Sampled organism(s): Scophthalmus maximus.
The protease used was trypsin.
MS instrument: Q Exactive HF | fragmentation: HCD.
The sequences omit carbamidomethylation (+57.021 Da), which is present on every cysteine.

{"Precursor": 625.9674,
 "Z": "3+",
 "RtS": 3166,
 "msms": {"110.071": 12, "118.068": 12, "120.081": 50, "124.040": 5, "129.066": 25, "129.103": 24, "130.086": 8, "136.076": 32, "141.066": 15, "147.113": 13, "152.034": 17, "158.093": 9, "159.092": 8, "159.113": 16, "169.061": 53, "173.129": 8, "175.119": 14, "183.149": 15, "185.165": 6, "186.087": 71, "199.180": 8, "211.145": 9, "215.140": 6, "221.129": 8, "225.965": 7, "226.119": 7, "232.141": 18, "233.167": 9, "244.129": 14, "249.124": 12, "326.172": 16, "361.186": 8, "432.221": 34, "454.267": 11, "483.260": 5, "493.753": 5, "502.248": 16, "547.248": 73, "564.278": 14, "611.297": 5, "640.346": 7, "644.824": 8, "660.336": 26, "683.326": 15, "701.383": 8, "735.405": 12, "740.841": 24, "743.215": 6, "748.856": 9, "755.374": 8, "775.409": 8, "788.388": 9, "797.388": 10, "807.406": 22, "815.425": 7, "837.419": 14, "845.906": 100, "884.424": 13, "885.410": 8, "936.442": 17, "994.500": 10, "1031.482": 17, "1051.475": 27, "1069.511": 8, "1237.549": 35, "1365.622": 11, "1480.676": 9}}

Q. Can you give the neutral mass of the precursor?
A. That works out to 1874.880 Da: (m/z − 1.00728) × 3.

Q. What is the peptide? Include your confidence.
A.
1. GQPLDKWDEFLDAEGR: 99%

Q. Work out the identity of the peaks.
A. 175.119 (y1+ +R), 232.141 (y2+ +G), 361.186 (y3+ +E), 432.221 (y4+ +A), 547.248 (y5+ +D), 660.336 (y6+ +L), 807.406 (y7+ +F), 936.442 (y8+ +E), 1051.475 (y9+ +D), 1237.549 (y10+ +W), 683.326 (y11++ +K), 1480.676 (y12+ +D), 740.841 (y12++), 797.388 (y13++ +L), 845.906 (y14++ +P), 564.278 (y14+++), 186.087 (b2+ +GQ), 1069.511 (b9+), 788.388 (y13-H2O++), 169.061 (b2-NH3+), 158.093 (a2+), 183.149 (internal PL-CO), 211.145 (internal PL), 226.119 (internal QP), 244.129 (internal DK), 326.172 (internal PLD), 454.267 (internal PLDK), 640.346 (internal PLDKW), 755.374 (internal PLDKWD), 120.081 (immonium F), 159.092 (immonium W)